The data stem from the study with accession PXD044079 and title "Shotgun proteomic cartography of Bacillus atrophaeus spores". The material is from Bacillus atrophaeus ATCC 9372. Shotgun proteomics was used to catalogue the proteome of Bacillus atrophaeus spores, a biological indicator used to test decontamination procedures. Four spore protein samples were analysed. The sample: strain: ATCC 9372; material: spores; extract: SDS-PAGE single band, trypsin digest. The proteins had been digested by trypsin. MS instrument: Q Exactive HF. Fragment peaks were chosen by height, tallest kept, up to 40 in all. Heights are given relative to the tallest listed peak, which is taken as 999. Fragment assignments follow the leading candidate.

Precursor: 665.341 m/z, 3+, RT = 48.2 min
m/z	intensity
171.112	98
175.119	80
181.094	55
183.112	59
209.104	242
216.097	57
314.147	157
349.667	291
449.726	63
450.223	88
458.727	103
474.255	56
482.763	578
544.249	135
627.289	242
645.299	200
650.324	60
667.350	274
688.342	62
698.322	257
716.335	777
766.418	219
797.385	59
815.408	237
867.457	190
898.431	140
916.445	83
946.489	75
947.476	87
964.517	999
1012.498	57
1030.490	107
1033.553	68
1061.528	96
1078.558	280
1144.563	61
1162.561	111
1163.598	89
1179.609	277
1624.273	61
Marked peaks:
* 175.119 = y1 +R
* 667.350 = y5
* 766.418 = y6 +V
* 867.457 = y7 +T
* 964.517 = y8 +P
* 482.763 = y8^2
* 1078.558 = y9 +N
* 1179.609 = y10 +T
* 209.104 = b2 +HA
* 544.249 = b5 +TSF
* 645.299 = b6 +T
* 716.335 = b7 +A
* 815.408 = b8 +V
* 916.445 = b9 +T
* 458.727 = b9^2
* 1030.490 = b10 +N
* 650.324 = y5-NH3
* 474.255 = y8-NH3^2
* 1061.528 = y9-NH3
* 627.289 = b6-H2O
* 314.147 = b6-H2O^2
* 698.322 = b7-H2O
* 349.667 = b7-H2O^2
* 797.385 = b8-H2O
* 898.431 = b9-H2O
* 449.726 = b9-H2O^2
* 688.342 = a7
* 171.112 = AV internal
* 216.097 = TN internal
Top hit: HATSFTAVTNPTVNSYKR (confidence 0.99)
Mods: none; Formula: C87H136N26O28; Cleavages seen: 11 of 17; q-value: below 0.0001; Protein: Glutamine synthetase (BATR1942_06540, A0ABM5LWZ5); Taxon: Bacillus atrophaeus; Observed mass: 1993.001 Da; Residues the ladder does not order: H1-A2, T3-F5, N14-K17